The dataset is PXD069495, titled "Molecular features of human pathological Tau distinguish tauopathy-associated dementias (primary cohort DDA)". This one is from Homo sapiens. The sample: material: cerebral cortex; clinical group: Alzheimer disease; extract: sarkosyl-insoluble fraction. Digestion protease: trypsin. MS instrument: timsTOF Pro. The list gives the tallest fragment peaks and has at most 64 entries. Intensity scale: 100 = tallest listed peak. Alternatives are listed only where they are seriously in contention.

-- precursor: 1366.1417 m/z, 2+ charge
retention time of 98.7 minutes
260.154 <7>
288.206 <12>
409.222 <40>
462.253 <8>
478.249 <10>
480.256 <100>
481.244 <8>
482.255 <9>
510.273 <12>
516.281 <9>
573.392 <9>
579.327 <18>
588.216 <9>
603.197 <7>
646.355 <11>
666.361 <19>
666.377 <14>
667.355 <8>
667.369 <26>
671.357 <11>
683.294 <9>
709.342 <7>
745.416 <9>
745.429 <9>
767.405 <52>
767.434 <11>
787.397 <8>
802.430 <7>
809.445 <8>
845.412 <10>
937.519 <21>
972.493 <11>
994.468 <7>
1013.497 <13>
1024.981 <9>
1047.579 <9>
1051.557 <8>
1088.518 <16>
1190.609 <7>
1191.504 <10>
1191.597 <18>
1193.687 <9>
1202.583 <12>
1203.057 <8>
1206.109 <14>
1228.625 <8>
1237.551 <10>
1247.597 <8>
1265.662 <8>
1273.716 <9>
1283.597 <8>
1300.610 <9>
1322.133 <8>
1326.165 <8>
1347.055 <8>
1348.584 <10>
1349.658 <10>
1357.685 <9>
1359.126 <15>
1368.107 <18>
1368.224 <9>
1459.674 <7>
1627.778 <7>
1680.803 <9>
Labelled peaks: y(3) +FSR (409.222); y(4) +A (480.256); y(5) +V (579.327); y(6) +S (666.361); y(7) +T (767.405); y(9) +GI (937.519); y(10) +C[Trioxidation] (1088.518); y(15) (1680.803); y(4)-H2O (462.253); y(23)-NH3 2+ (1322.133)
Possible sequences:
1) ADQELLMYSHDNIIC[Trioxidation]GITSVAFSR (prob. 0.40)